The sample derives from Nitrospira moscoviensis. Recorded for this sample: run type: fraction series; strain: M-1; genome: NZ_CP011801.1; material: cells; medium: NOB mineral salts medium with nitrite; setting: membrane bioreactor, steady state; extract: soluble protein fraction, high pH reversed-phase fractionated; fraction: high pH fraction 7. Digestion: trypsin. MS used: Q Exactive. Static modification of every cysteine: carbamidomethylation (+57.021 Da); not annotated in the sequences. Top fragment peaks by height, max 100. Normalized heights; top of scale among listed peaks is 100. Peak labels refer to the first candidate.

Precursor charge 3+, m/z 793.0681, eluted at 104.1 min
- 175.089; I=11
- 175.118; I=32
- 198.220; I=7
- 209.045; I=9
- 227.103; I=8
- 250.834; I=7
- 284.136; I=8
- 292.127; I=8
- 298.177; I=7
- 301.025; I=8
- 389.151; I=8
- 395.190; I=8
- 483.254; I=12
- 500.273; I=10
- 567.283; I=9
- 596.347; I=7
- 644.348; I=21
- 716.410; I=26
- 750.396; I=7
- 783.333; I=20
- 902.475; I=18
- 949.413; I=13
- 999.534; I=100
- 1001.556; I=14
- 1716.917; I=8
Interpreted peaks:
999.534 y7
175.118 y1
716.410 y5
783.333 b8
902.475 y6
949.413 b10-18
483.254 int(PSLAN)
175.089 a2
500.273 y7^2
284.136 int(PW)
395.190 int(PPEA)
227.103 int(PE)
389.151 b4
298.177 int(PSL)
Proposed sequence: MAEGPPEAPSLANLPWWELLR
Certainty: high
PTMs: none | Monoisotopic mass: 2376.1936 Da | Intensity explained: 73% | Backbone bonds with an ion: 6 of 20 | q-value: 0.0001 | Protein: RND efflux system, outer membrane factor lipoprotein (ttgC, A0A0K2G6B8) | Organism: Nitrospira moscoviensis | Observed mass: 2376.182 Da | Residues the ladder does not order: M1-G4, P5-A8, P9-L14, W17-L20